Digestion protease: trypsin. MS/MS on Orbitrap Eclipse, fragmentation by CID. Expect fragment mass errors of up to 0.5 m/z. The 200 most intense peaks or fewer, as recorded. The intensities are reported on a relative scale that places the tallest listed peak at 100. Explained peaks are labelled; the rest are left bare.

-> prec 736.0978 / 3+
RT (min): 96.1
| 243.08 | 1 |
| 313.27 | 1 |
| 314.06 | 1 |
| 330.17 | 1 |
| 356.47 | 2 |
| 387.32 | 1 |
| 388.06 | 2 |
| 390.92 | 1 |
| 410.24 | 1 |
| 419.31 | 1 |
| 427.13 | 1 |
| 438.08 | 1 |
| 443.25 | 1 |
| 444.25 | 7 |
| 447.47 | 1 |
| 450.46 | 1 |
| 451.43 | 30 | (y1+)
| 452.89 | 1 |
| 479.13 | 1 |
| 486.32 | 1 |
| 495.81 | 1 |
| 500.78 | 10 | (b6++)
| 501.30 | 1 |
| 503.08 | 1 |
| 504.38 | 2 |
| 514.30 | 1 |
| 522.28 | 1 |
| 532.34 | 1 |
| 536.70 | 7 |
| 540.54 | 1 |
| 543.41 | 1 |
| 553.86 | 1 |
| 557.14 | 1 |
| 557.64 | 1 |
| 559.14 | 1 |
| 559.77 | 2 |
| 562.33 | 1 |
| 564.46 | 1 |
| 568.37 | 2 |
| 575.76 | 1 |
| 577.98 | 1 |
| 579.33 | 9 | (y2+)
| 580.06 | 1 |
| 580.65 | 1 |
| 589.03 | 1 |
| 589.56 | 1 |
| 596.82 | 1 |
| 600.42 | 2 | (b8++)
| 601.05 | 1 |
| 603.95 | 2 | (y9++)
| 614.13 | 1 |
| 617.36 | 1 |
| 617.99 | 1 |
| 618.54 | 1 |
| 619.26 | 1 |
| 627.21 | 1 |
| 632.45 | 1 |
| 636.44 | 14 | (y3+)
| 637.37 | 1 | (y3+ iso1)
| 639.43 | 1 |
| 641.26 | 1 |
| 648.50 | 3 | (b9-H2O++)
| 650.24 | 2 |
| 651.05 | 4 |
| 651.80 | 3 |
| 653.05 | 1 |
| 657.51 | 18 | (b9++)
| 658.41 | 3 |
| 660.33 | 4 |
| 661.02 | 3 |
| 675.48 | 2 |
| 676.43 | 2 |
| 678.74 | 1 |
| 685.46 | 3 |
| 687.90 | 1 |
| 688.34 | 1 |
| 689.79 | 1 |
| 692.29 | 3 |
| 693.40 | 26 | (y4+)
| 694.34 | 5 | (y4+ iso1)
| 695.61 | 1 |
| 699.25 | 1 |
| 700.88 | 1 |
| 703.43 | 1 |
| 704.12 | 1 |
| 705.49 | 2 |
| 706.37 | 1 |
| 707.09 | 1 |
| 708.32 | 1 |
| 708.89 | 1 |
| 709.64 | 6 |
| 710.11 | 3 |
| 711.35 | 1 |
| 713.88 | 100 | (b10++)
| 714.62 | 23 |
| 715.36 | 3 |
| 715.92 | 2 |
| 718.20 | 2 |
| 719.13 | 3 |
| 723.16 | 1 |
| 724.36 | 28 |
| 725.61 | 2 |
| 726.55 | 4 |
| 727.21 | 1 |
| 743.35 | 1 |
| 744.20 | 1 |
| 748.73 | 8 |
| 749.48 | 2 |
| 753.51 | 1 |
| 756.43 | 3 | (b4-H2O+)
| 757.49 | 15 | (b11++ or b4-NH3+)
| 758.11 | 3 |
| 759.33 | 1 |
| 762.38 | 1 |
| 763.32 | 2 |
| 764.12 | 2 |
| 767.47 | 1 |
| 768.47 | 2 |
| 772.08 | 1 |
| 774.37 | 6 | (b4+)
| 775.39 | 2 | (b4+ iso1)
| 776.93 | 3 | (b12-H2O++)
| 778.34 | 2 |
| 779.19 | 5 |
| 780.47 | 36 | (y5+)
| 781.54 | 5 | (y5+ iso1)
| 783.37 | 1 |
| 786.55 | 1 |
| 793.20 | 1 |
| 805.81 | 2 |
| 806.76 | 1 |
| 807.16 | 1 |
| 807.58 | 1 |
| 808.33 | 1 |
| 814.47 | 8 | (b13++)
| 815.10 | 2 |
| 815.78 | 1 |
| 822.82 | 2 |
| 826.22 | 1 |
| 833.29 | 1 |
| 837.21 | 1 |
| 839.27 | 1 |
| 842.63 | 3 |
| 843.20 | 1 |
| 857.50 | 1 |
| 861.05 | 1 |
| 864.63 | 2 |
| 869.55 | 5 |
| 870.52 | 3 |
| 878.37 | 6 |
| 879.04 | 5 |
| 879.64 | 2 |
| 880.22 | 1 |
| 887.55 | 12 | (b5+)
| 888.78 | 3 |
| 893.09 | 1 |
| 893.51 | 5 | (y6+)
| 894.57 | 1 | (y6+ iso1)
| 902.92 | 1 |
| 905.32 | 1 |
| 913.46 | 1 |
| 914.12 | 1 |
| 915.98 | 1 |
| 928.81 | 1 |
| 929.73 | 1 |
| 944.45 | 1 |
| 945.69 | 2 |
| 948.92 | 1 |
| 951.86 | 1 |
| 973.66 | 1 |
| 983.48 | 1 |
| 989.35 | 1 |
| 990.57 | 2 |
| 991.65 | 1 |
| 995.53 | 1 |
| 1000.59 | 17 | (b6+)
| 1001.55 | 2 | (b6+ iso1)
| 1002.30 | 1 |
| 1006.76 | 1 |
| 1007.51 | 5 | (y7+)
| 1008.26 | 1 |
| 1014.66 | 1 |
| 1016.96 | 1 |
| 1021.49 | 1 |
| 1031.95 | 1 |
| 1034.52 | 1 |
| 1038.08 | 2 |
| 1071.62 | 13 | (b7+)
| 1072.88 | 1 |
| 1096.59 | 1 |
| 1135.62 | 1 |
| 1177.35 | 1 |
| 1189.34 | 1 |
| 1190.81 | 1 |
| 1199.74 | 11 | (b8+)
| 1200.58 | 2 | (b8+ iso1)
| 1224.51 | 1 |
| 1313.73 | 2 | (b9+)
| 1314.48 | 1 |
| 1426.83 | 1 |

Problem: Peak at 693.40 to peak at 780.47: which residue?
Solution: Between the peaks lies a gap of 87.07, matching serine (S), for which the residue mass is 87.03.

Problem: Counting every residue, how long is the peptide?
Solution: A total of 15 residues.

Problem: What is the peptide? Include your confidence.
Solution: (+304.21)-NIQNILAQNLSGGQK(+304.21)
Posterior probability: 99%

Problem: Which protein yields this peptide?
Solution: ABC-type organic anion transporter ABCA8B (Abca8b, Q8K440), residues 607 to 621.

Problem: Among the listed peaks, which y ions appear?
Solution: y1, y2, y3, y4, y5, y6, y7 and y9.

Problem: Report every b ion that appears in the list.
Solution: b4, b5, b6, b7, b8, b9, b10 and b13.

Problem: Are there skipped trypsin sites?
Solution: None.